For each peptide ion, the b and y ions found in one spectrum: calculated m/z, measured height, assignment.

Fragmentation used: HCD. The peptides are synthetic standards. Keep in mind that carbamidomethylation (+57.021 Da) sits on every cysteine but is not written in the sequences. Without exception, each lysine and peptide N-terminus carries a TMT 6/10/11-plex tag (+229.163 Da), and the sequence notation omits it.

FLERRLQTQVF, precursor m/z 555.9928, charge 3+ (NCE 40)
166.086[1.00] y(1) | 265.155[0.18] y(2) |
377.239[0.37] b(1) | 388.237[0.08] b(4)++ |
466.287[0.13] b(5)++ | 490.323[0.24] b(2) |
522.829[0.28] b(6)++ | 524.307[0.15] y(8)++ |
586.859[0.10] b(7)++ | 588.828[0.02] y(9)++ |
619.365[0.30] b(3) | 637.383[0.44] b(8)++ |
645.370[0.02] y(10)++ | 701.412[0.19] b(9)++ |
775.466[0.03] b(4)

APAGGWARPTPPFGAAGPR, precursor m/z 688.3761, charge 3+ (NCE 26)
175.119[0.07] y(1) | 272.172[0.01] y(2) |
301.207[0.49] b(1) | 329.193[0.03] y(3) |
386.709[0.01] y(8)++ | 400.230[0.03] y(4) |
435.235[0.19] y(9)++ | 469.297[0.04] b(3) |
498.782[0.47] b(8)++ | 526.319[0.03] b(4) |
528.289[0.04] y(6) | 534.285[0.01] y(11)++ |
583.340[0.16] b(5) | 597.833[0.11] b(10)++ |
612.336[0.03] y(12)++ | 647.854[0.03] y(13)++ |
675.357[0.03] y(7) | 768.420[0.04] b(13)++ |
769.419[0.15] b(6) | 772.410[0.09] y(8) |
796.930[0.11] b(14)++ | 797.916[0.07] y(16)++ |
832.449[0.19] b(15)++ | 840.457[0.07] b(7) |
867.968[0.20] b(16)++ | 869.463[0.30] y(9) |
881.960[1.00] y(18)++ | 896.478[0.19] b(17)++ |
945.005[0.07] b(18)++ | 970.510[0.04] y(10) |
1067.563[0.62] y(11)

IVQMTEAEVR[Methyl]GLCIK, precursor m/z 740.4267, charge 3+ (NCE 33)
325.199[0.02] y(3)++ | 343.254[0.42] b(1) |
376.276[0.17] y(1) | 442.323[0.25] b(2) |
489.360[0.09] y(2) | 495.310[0.02] y(6)++ |
544.844[1.00] y(7)++ | 570.381[0.14] b(3) |
609.366[0.02] y(8)++ | 644.884[0.29] y(9)++ |
649.390[0.14] y(3) | 700.892[0.09] b(10)++ |
701.422[0.18] b(4) | 709.405[0.08] y(10)++ |
729.403[0.03] b(11)++ | 759.929[0.13] y(11)++ |
762.474[0.07] y(4) | 802.469[0.08] b(5) |
819.496[0.25] y(5) | 825.449[0.17] y(12)++ |
865.960[0.03] b(13)++ | 889.479[0.23] y(13)++ |
931.512[0.19] b(6) | 939.013[0.51] y(14)++ |
1002.549[0.07] b(7) | 1131.592[0.29] b(8) |
1230.660[0.05] b(9)

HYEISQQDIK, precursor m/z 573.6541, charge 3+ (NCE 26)
245.184[0.02] y(2)++ | 265.650[0.02] b(2)++ |
330.171[0.33] b(3)++ | 366.726[0.07] y(4)++ |
367.229[0.12] b(1) | 376.276[0.93] y(1) |
386.713[0.40] b(4)++ | 430.229[0.25] b(5)++ |
474.272[0.05] y(6)++ | 489.360[0.62] y(2) |
494.258[0.27] b(6)++ | 530.292[0.09] b(2) |
530.814[0.02] y(7)++ | 558.288[0.28] b(7)++ |
604.387[1.00] y(3) | 615.801[0.57] b(8)++ |
659.335[0.60] b(3) | 672.343[0.04] b(9)++ |
732.445[0.64] y(4) | 772.419[0.62] b(4) |
859.451[0.33] b(5) | 947.536[0.09] y(6) |
987.510[0.20] b(6) | 1230.595[0.01] b(8)